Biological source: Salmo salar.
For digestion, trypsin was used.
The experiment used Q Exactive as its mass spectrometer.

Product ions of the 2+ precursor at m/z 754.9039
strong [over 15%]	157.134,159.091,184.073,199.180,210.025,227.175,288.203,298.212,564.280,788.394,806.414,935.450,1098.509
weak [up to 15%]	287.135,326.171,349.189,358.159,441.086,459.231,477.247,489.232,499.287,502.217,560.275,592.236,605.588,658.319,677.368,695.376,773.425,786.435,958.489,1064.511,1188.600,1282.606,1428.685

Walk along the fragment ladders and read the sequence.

The neutral mass is 1507.793 Da for the 2+ precursor at m/z 754.9039.

y ladder as read from the C-terminus, with water plus a proton (19.018) as the base:
y 349.189: +330.171 = a stretch that the mass alone does not identify
y 477.247: +128.058 = Q
y 564.280: +87.033 = S
y 677.368: +113.088 = L/I
y 806.414: +129.046 = maybe E
y 935.450: +129.036 = E
y 1098.509: +163.059 = Y
Interval from the last y ion to the full peptide (MH+): 410.29 = a stretch that the mass alone does not identify

Take a proton (1.007) as the start and read the b series from the N-terminus:
b2 227.175: +226.168 = maybe L/I + L/I
b3 298.212: +71.037 = A

b 298.212 plus y 1098.509 differs from the neutral mass plus two protons by 113.09 = L/I

The steps fix {226.168}ALYE{129.046}LSQ{330.171}, where a mass stands for residues that they leave open. L is written for L/I.

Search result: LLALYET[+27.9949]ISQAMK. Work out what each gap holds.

The gap of 226.168 is LL, calculated 226.168.
The gap of 129.046 is T[+27.9949], calculated 129.043.
The gap of 330.171 is AMK, calculated 330.173.
Calculated mass 1507.796 Da; observed 1507.793 Da.

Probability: 85%
Peak identities:
- b2, 227.175
- b3, 298.212
- a2, 199.180
- y9, 1098.509
- y8, 935.450
- y5, 564.280
- y7-H2O, 788.394
- y7, 806.414
- y3, 349.189
- int SQA, 287.135
- y4, 477.247
- y6, 677.368